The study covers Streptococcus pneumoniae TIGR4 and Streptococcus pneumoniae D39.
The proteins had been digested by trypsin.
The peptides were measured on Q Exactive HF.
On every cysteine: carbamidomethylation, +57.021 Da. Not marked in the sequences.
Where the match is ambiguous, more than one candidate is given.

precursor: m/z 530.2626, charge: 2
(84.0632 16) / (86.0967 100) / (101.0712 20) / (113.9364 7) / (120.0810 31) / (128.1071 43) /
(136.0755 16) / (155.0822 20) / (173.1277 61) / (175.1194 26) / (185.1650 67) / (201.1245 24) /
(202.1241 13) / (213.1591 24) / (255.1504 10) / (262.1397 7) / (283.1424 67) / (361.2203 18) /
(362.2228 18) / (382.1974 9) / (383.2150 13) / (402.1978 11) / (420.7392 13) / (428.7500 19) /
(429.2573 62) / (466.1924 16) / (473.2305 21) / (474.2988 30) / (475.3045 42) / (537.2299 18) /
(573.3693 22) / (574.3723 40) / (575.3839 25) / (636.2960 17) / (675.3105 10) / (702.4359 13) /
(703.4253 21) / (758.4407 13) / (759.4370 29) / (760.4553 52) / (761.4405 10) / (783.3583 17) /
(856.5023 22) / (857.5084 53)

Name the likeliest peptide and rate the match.
LVFYAGM[Oxidation]DK - high

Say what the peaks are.
86.0967 immonium L/I
185.1650 a2
120.0810 immonium F
213.1591 b2
537.2299 y5
636.2960 y6-CH4SO
466.1924 y4
136.0755 immonium Y
402.1978 y4-CH4SO
262.1397 y2

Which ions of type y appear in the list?
y2, y4 and y5.

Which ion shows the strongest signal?
Assignment for m/z 86.0967: immonium L/I, i.e. the immonium ion of leucine or isoleucine.

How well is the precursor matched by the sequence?
Error in ppm: 0.0 (calculated m/z 530.2626).